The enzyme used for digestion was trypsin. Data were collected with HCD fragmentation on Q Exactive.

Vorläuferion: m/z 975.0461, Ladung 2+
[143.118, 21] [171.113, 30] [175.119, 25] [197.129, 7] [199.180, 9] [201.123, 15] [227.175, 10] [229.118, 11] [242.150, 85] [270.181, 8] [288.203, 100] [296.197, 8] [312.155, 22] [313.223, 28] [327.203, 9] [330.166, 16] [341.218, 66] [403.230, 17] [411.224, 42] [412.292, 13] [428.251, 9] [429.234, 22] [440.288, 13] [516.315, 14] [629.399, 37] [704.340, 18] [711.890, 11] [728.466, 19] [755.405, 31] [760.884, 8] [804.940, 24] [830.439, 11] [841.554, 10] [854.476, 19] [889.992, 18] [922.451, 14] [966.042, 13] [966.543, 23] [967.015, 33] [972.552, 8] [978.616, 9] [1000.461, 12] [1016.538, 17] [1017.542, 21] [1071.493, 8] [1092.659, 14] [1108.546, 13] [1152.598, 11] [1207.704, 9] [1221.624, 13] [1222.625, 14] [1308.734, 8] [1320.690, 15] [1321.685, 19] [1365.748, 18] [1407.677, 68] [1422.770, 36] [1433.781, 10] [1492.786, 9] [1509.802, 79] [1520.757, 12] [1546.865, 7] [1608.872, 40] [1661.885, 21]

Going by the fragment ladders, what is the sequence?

Precursor m/z 975.0461, charge 2+, neutral mass 1948.078 Da.

The y ladder begins at 19.018 (water plus a proton) and is read from the C-terminus:
y1 175.119: +156.101 = R
y2 288.203: +113.084 = L/I
y3 403.230: +115.027 = D
y4 516.315: +113.085 = L/I
y5 629.399: +113.084 = L/I
y6 728.466: +99.067 = V
y7 841.554: +113.088 = L/I
y8 978.616: +137.062 = H
y9 1092.659: +114.043 = N
y11 1308.734: +216.075 = a gap consistent with D + T, or E + S
y12 1365.748: +57.014 = G
y13 1422.770: +57.022 = G
y14 1509.802: +87.032 = S
y15 1608.872: +99.070 = V
From: last y ion; to: whole peptide (MH+); difference: 340.21 = a gap of unknown composition

b fragments, read from the N-terminus, starting with one proton (1.007):
b2 171.113: +170.106 = a gap consistent with A + V, or G + L/I
b3 242.150: +71.037 = A
b4 341.218: +99.068 = V
b5 440.288: +99.070 = V
b(n) 1108.546: +668.258 = a gap of unknown composition
b(n) 1221.624: +113.078 = L/I
b(n) 1320.690: +99.066 = V
b(n) 1433.781: +113.091 = L/I
b(n) 1546.865: +113.084 = L/I
b(n) 1661.885: +115.020 = D
Whole peptide (MH+, less water) minus the last b ion: 269.19 = a gap consistent with L/I + R

Combined: [170.106]AVVSGG[216.075]NHLVLLDLR. These steps give only the mass of each gap. Read L as L or I.

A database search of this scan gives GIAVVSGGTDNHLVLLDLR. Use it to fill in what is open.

170.106: GI, 170.106 by calculation
216.075: TD, 216.075 by calculation
Total: 1948.074 Da calculated, 1948.078 Da from the precursor.

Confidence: 99%
Ion assignments: 175.12: y(1) | 288.20: y(2) | 403.23: y(3) | 516.32: y(4) | 629.40: y(5) | 728.47: y(6) | 841.55: y(7) | 978.62: y(8) | 1092.66: y(9) | 1308.73: y(11) | 1365.75: y(12) | 1422.77: y(13) | 711.89: y(13) 2+ | 1509.80: y(14) | 755.41: y(14) 2+ | 1608.87: y(15) | 804.94: y(15) 2+ | 854.48: y(16) 2+ | 889.99: y(17) 2+ | 171.11: b(2) | 242.15: b(3) | 341.22: b(4) | 440.29: b(5) | 1108.55: b(12) | 1221.62: b(13) | 1320.69: b(14) | 1433.78: b(15) | 1546.87: b(16) | 1661.89: b(17) | 1492.79: y(14)-NH3 | 143.12: a(2) | 313.22: a(4) | 412.29: a(5) | 966.04: precursor-H2O 2+ | 199.18: internal LL-CO | 201.12: internal LD-CO | 227.18: internal LL | 229.12: internal LD | 270.18: internal AVV | 966.54: precursor-H2O 2+ M+1 | 1222.63: b(13) M+1 | 1321.69: b(14) M+1